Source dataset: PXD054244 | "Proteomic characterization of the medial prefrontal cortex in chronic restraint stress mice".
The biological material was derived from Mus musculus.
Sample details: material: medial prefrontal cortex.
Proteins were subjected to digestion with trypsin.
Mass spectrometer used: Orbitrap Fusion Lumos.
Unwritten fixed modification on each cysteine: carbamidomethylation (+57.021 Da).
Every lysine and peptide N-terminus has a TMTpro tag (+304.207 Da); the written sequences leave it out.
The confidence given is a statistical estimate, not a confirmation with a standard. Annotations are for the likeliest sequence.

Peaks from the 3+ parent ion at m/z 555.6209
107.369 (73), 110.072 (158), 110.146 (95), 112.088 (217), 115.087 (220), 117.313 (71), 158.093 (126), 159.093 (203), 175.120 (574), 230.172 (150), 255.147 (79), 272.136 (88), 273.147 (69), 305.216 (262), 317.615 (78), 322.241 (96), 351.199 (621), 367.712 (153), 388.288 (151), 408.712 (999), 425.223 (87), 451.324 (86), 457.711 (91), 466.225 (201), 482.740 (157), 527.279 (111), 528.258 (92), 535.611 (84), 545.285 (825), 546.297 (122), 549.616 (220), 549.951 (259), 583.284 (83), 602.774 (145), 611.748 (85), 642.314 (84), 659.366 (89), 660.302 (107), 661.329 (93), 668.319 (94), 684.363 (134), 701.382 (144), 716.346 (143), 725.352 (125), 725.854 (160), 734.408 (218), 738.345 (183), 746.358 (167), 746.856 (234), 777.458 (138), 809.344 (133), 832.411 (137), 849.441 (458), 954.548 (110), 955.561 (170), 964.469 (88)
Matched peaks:
| m/z | ion |
|---|---|
| 175.12 | y1 |
| 545.29 | y4 |
| 273.15 | y4^2+ |
| 701.38 | y5 |
| 351.20 | y5^2+ |
| 408.71 | y6^2+ |
| 466.23 | y7^2+ |
| 602.77 | y10^2+ |
| 734.41 | b4 |
| 367.71 | b4^2+ |
| 849.44 | b5 |
| 425.22 | b5^2+ |
| 964.47 | b6 |
| 482.74 | b6^2+ |
| 158.09 | y1-NH3 |
| 527.28 | y4-H2O |
| 528.26 | y4-NH3 |
| 684.36 | y5-NH3 |
| 457.71 | y7-NH3^2+ |
| 832.41 | b5-NH3 |
| 549.62 | parent-H2O^3+ |
| 549.95 | parent-NH3^3+ |
| 272.14 | internal DR |
| 112.09 | imm R-NH3 |
| 159.09 | imm W |
| 305.22 | cleaved tag |
Match: RGTDDDRPSWR, 0.99
Chemical formula: C63[13C]7H110N22[15N]2O23
Cleavages seen: 6 of 10
Protein: Eukaryotic translation initiation factor 3 subunit A (Eif3a, P23116)
Location: 980-990
Species: Mus musculus
Stretches of unproven order: G2-D4, P8-W10